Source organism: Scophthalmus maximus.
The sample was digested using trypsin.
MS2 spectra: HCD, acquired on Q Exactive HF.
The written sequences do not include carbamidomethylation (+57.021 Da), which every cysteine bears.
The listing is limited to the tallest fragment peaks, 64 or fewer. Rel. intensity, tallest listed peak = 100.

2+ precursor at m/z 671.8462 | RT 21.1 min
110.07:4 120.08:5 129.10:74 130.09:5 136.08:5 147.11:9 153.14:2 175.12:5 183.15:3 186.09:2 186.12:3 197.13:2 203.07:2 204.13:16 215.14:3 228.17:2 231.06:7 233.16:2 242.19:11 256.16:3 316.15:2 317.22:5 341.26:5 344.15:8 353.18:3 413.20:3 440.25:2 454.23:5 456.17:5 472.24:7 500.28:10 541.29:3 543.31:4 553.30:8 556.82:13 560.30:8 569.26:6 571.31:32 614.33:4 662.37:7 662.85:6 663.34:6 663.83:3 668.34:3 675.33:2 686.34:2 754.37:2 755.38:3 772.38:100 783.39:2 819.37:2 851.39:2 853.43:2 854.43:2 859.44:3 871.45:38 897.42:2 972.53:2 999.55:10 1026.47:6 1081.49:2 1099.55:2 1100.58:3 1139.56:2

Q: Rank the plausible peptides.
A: DDLKVPDNELGK - confident, 99%

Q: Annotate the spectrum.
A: y1-H2O (129.10) | y1-NH3 (130.09) | y1 (147.11) | y2-H2O (186.12) | int VP (197.13) | a2 (203.07) | y2 (204.13) | int KV (228.17) | b2 (231.06) | int LK (242.19) | a3 (316.15) | y3 (317.22) | int LKV (341.26) | b3 (344.15) | int KVPD (440.25) | b4-H2O (454.23) | int PDNE (456.17) | b4 (472.24) | y9++ (500.28) | b5-H2O (553.30) | y10++ (556.82) | y5 (560.30) | int PDNEL (569.26) | b5 (571.31) | y11++ (614.33) | precursor-NH3++ (663.34) | y6 (675.33) | y7-H2O (754.37) | y7 (772.38) | b7 (783.39) | y8-NH3 (854.43) | y8 (871.45) | y9 (999.55) | b9 (1026.47) | b10 (1139.56)

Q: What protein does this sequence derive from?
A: Translation initiation factor 5A C-terminal domain-containing protein (F2P81_003229, A0A6A4TML9), residues 175 to 186; it is shared, with other genes numbering 2.

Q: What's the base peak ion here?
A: The peak at m/z 772.38 belongs to y7, i.e. the last 7 residues (PDNELGK), charge 1+.

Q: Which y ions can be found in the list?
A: y1, y2, y3, y5, y6, y7, y8, y9, y10 and y11.

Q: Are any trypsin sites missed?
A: Total missed: 1 (after K4).